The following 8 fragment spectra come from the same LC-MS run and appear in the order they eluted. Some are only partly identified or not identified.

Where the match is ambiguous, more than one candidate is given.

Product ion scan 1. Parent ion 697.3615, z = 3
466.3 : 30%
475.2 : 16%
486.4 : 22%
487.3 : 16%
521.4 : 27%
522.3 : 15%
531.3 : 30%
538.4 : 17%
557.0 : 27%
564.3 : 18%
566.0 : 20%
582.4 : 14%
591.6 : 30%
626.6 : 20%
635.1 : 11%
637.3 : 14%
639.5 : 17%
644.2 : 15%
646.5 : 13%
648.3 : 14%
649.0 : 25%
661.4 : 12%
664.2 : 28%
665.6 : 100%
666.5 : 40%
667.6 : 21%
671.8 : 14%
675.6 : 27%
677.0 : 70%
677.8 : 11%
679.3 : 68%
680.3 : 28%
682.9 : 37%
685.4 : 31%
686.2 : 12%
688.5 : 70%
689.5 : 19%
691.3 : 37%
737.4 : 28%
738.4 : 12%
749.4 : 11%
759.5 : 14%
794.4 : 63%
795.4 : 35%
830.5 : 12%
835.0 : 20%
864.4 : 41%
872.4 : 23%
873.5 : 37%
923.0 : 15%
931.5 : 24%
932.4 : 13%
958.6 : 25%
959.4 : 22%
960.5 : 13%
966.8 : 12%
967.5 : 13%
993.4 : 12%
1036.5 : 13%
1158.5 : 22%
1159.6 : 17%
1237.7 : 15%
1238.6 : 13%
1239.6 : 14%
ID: (+229.16)-ELSEAAEAQHGPHSAVAR with an M+1 precursor [more likely than not]
Marked peaks:
466.3: y9 2+
531.3: a3
566.0: y11 2+
648.3: b10 2+
665.6: y13 2+
677.0: b11 2+
688.5: b4
689.5: b4 isotope
691.3: precursor-H2O 3+
737.4: y7
738.4: y7 isotope
759.5: b5
794.4: y8
795.4: y8 isotope
830.5: b6
931.5: y9
932.4: y9 isotope
1158.5: b9
1159.6: b9 isotope

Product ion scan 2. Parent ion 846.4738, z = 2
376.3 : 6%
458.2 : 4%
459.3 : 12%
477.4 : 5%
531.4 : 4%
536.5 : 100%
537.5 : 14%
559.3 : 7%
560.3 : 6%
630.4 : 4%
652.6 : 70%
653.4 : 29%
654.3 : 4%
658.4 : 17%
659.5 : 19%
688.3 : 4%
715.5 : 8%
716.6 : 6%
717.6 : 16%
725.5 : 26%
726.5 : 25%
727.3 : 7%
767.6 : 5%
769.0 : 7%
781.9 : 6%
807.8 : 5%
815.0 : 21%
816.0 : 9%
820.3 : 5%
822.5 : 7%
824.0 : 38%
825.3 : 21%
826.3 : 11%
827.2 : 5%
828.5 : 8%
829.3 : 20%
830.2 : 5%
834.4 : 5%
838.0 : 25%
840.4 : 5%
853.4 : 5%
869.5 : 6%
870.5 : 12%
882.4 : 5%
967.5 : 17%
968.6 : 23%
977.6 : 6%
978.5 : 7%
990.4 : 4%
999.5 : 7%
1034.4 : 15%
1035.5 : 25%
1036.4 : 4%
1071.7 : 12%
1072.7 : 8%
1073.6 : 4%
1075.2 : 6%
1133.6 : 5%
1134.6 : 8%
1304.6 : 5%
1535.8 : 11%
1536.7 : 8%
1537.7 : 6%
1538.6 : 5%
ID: (+229.16)-ST(+27.99)LVGHDTFTK(+229.16) [more likely than not]; else (+229.16)-S(+27.99)TLVGHDTFTK(+229.16) [less likely]
Same sequence; the site is what is uncertain.
Marked peaks (best match):
376.3: y1
459.3: y2-H2O
477.4: y2
531.4: a3
559.3: b3
630.4: a4
658.4: b4
715.5: b5
725.5: y4
822.5: y5-H2O
834.4: b6-H2O
840.4: y5
967.5: b7
977.6: y6
1034.4: y7
1133.6: y8

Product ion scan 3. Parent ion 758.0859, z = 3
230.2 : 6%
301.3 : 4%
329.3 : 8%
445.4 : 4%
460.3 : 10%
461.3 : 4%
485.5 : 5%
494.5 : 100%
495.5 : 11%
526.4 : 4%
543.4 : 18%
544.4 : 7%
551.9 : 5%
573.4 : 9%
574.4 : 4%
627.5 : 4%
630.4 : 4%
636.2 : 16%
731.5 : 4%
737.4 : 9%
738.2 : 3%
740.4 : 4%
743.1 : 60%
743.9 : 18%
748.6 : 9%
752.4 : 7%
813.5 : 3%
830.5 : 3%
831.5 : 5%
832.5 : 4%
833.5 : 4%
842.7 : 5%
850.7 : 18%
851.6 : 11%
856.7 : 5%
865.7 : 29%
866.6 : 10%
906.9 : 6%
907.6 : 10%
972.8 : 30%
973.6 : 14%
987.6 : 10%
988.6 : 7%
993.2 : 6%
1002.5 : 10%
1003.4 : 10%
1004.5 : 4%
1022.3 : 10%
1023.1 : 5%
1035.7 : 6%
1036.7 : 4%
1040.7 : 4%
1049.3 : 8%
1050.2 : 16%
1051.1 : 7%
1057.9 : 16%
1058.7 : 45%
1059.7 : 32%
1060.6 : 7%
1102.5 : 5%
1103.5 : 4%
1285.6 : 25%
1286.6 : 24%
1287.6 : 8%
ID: (+229.16)-VMLGET(+27.99)NPADSK(+229.16)PGTIR [more likely than not]
Marked peaks:
301.3: a1
329.3: b1
460.3: b2
461.3: b2 isotope
494.5: y7 2+
526.4: y5-NH3
543.4: y5
544.4: y5 isotope
551.9: y8 2+
573.4: b3
574.4: b3 isotope
630.4: b4
636.2: y10 2+
748.6: y12-H2O 2+
850.7: y14 2+
865.7: b12 2+
972.8: y16 2+
987.6: y7
988.6: y7 isotope
993.2: b15 2+
1002.5: b7
1102.5: y8
1103.5: y8 isotope
1285.6: b10
1286.6: b10 isotope

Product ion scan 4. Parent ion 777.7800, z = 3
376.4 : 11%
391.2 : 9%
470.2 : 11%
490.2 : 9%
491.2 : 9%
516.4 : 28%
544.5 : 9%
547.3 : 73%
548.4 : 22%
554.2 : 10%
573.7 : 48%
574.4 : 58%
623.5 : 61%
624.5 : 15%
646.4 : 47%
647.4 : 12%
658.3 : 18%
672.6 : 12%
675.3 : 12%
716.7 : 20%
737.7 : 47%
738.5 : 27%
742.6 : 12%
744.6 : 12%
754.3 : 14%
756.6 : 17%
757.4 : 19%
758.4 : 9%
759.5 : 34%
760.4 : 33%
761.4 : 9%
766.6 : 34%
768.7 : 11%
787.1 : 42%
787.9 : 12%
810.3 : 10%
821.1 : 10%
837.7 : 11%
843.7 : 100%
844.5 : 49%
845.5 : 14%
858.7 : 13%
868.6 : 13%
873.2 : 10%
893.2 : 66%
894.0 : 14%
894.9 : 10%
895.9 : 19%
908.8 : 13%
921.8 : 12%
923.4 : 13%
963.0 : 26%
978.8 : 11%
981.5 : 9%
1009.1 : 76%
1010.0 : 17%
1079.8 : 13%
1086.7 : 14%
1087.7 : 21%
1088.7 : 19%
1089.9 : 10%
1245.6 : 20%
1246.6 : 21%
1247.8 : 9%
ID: (+229.16)-VK(+229.16)DS(+27.99)DDVPMVLVGNK(+229.16) [highly likely]
Chemical formula: C94[13C]12H178N21[15N]3O31S | Backbone bonds with an ion: 9 of 14
Marked peaks:
376.4: y1
490.2: y2
516.4: b5 2+
547.3: y3
548.4: y3 isotope
573.7: b6 2+
623.5: b7 2+
646.4: y4
647.4: y4 isotope
737.7: b9 2+
759.5: y5
787.1: b10 2+
843.7: b11 2+
858.7: y6
893.2: b12 2+
921.8: b13 2+
978.8: b14 2+
1086.7: y8
1245.6: b7

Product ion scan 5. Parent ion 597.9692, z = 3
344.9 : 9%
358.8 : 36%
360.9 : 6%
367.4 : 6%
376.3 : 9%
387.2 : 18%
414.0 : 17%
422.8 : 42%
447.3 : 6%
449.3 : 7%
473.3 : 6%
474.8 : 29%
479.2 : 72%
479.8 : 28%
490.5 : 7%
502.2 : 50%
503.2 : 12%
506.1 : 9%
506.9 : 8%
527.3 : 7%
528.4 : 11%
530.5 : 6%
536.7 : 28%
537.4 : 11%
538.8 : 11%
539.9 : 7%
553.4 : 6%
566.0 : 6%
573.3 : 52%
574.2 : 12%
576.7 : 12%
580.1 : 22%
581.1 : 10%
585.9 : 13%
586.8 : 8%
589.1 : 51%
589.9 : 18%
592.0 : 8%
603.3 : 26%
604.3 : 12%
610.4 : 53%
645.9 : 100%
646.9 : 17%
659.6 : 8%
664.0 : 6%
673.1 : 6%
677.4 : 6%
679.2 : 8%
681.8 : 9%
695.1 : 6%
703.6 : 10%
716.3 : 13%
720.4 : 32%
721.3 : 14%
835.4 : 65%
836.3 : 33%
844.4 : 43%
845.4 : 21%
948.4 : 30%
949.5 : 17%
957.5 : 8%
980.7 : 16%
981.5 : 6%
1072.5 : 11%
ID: (+229.16)-AMGNLQIDFADPS(+27.99)R [highly likely]
Chemical formula: C74[13C]4H123N20[15N]O25S | Backbone bonds with an ion: 8 of 13
Marked peaks:
360.9: y6 2+
387.2: y3
474.8: y8 2+
479.2: b7 2+
502.2: y4
503.2: y4 isotope
536.7: b8 2+
538.8: y9 2+
573.3: y5
574.2: y5 isotope
592.0: precursor-H2O 3+
603.3: b4
604.3: b4 isotope
610.4: b9 2+
645.9: b10 2+
703.6: b11 2+
716.3: b5
720.4: y6
721.3: y6 isotope
835.4: y7
836.3: y7 isotope
844.4: b6
845.4: b6 isotope
948.4: y8
949.5: y8 isotope
957.5: b7
1072.5: b8

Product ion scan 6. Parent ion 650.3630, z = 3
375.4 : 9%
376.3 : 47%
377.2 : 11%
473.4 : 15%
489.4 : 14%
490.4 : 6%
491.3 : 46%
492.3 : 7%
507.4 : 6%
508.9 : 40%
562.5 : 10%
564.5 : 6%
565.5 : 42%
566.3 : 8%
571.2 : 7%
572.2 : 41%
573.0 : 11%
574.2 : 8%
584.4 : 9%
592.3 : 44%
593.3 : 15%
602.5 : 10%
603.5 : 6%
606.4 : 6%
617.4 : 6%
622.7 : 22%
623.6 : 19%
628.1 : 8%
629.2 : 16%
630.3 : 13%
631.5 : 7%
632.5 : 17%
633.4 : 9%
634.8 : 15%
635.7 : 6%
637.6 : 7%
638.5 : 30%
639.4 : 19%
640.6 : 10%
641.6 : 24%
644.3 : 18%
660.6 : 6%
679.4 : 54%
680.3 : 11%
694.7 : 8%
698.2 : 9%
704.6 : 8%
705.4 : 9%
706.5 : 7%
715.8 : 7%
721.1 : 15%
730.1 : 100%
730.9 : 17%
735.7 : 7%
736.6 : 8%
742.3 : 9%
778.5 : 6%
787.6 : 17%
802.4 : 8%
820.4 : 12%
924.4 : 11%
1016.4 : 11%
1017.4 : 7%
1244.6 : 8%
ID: (+229.16)-GALLS(+27.99)MDALDLTDK(+229.16) [more likely than not]
Marked peaks:
376.3: y1
377.2: y1 isotope
473.4: b7 2+ or y2-H2O
491.3: y2
492.3: y2 isotope
508.9: b8 2+
565.5: b9 2+
584.4: b4
592.3: y3
593.3: y3 isotope
622.7: b10 2+
679.4: b11 2+
705.4: y4
721.1: b12-H2O 2+
730.1: b12 2+
778.5: b13-H2O 2+
787.6: b13 2+ or y12-H2O 2+
820.4: y5
1016.4: b8
1017.4: b8 isotope
1244.6: b10

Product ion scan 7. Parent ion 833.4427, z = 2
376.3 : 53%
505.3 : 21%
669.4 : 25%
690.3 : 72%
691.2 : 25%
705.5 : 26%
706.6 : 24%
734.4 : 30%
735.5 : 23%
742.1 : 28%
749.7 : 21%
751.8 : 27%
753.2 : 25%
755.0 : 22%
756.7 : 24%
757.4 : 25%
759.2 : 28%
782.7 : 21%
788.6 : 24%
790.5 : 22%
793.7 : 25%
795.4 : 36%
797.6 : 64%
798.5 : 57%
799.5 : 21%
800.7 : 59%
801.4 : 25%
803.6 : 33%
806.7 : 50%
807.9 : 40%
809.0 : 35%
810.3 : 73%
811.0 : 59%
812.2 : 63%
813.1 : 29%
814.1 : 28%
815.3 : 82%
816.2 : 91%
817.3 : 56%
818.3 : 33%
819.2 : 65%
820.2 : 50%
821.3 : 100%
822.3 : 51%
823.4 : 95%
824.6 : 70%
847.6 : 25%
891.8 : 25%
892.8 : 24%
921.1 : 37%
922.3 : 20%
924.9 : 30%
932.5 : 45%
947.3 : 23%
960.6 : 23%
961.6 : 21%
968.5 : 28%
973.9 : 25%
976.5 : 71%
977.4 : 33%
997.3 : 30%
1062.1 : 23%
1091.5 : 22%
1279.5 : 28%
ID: (+229.16)-S(+27.99)MVDELFAEIVR [less likely]
Marked peaks:
690.3: b4
691.2: b4 isotope
734.4: y6
801.4: b5-H2O
819.2: b5
847.6: y7
932.5: b6
976.5: y8
977.4: y8 isotope
1091.5: y9
1279.5: b9

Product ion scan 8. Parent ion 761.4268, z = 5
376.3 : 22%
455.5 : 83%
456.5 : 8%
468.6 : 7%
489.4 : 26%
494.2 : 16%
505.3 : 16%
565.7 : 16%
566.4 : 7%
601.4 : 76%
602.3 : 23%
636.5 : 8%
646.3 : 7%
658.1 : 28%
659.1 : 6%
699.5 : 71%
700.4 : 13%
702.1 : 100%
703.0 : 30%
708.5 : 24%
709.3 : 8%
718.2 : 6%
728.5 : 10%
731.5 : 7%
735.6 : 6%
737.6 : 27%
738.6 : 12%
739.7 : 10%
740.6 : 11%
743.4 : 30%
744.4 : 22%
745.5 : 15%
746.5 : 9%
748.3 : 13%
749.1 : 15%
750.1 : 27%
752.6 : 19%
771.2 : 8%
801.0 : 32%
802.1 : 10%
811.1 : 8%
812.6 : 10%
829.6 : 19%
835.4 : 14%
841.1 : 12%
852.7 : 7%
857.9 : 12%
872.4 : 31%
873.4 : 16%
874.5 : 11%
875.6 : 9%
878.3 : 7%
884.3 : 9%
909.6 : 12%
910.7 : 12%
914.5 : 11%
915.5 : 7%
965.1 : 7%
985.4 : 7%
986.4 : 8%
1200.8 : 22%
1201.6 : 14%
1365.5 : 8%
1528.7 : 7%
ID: (+229.16)-TEADVEQQALTLPDLAEQFAPPDIAPPLLIK(+229.16) with an M+1 precursor [highly likely]
Chemical formula: C168[13C]8H283N37[15N]2O53 | Backbone bonds with an ion: 11 of 30
Marked peaks:
376.3: y1
455.5: y6 2+
489.4: y2
601.4: b9 2+
646.3: b4
658.1: b10 2+
702.1: y11 2+
737.6: y12 2+
811.1: y13 2+
812.6: y5
909.6: y6
985.4: b7-NH3
1200.8: b20 2+
1528.7: b12

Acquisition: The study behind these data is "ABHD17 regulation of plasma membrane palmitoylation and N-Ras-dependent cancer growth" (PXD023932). Sample organism: Homo sapiens. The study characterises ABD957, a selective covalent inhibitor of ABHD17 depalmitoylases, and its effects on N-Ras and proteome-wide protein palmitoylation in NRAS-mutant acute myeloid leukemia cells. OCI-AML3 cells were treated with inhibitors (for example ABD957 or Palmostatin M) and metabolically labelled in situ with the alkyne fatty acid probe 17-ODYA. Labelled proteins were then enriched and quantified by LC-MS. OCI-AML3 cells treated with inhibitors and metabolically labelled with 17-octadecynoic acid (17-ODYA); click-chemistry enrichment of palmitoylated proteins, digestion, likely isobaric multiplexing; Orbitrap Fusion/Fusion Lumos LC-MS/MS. Conditions of this sample: strain: OCI-AML3; material: cells. The enzyme used for digestion was trypsin. Fragmented using CID. Expect fragment mass errors of up to 0.5 m/z.